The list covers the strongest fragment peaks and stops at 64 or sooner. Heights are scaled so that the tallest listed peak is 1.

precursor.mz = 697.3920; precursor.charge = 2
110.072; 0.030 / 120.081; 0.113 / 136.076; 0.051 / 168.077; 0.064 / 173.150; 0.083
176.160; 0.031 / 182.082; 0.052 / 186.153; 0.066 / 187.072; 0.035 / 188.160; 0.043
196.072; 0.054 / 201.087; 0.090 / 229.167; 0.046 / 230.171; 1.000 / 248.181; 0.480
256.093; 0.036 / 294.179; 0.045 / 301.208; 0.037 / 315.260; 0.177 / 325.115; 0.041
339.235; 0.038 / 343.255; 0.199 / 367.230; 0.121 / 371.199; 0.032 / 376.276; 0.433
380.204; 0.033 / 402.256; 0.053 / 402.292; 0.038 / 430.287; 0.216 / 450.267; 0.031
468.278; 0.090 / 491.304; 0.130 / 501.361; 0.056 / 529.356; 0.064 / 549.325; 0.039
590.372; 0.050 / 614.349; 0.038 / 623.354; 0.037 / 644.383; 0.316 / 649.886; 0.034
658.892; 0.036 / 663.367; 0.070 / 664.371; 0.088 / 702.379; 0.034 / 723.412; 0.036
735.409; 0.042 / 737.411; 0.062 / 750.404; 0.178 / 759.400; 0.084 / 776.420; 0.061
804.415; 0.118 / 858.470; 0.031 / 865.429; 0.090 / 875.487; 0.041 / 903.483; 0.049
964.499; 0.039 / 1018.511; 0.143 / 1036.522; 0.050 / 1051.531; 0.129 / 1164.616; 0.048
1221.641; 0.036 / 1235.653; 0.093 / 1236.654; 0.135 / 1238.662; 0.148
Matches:
  [+229.1629]-LSVDC[+57.0215]VN[+0.9840]K[+229.1629] (firm)
Molecular formula: C54[13C]8H106N12[15N]2O19S
Calculated monoisotopic mass: 1392.7688 Da
Precursor mass error: +0.4 ppm
Bond coverage: 7 of 7
Order taken from the database: none
Fragment annotation:
110.072; 0.030 [?] / 120.081; 0.113 [?] / 136.076; 0.051 [?] / 168.077; 0.064 [?] / 173.150; 0.083 [?]
176.160; 0.031 [?] / 182.082; 0.052 [?] / 186.153; 0.066 [?] / 187.072; 0.035 [?] / 188.160; 0.043 [?]
196.072; 0.054 [?] / 201.087; 0.090 [?] / 229.167; 0.046 [?] / 230.171; 1.000 [tag ion] / 248.181; 0.480 [?]
256.093; 0.036 [?] / 294.179; 0.045 [?] / 301.208; 0.037 [?] / 315.260; 0.177 [a1] / 325.115; 0.041 [?]
339.235; 0.038 [?] / 343.255; 0.199 [b1] / 367.230; 0.121 [?] / 371.199; 0.032 [?] / 376.276; 0.433 [y1]
380.204; 0.033 [?] / 402.256; 0.053 [?] / 402.292; 0.038 [a2] / 430.287; 0.216 [b2] / 450.267; 0.031 [?]
468.278; 0.090 [?] / 491.304; 0.130 [y2] / 501.361; 0.056 [a3] / 529.356; 0.064 [b3] / 549.325; 0.039 [?]
590.372; 0.050 [y3] / 614.349; 0.038 [?] / 623.354; 0.037 [?] / 644.383; 0.316 [b4] / 649.886; 0.034 [?]
658.892; 0.036 [?] / 663.367; 0.070 [?] / 664.371; 0.088 [?] / 702.379; 0.034 [?] / 723.412; 0.036 [?]
735.409; 0.042 [?] / 737.411; 0.062 [?] / 750.404; 0.178 [y4] / 759.400; 0.084 [?] / 776.420; 0.061 [a5]
804.415; 0.118 [b5] / 858.470; 0.031 [?] / 865.429; 0.090 [y5] / 875.487; 0.041 [a6] / 903.483; 0.049 [b6]
964.499; 0.039 [y6] / 1018.511; 0.143 [b7] / 1036.522; 0.050 [?] / 1051.531; 0.129 [y7] / 1164.616; 0.048 [?]
1221.641; 0.036 [?] / 1235.653; 0.093 [?] / 1236.654; 0.135 [?] / 1238.662; 0.148 [?]

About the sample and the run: The sample analysed here came from Mus musculus. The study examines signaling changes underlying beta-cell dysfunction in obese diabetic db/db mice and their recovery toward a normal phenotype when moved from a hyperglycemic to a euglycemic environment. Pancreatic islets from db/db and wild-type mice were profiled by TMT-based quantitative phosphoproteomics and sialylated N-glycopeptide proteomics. Experimental condition: strain: C57BL/6J; material: pancreatic islets.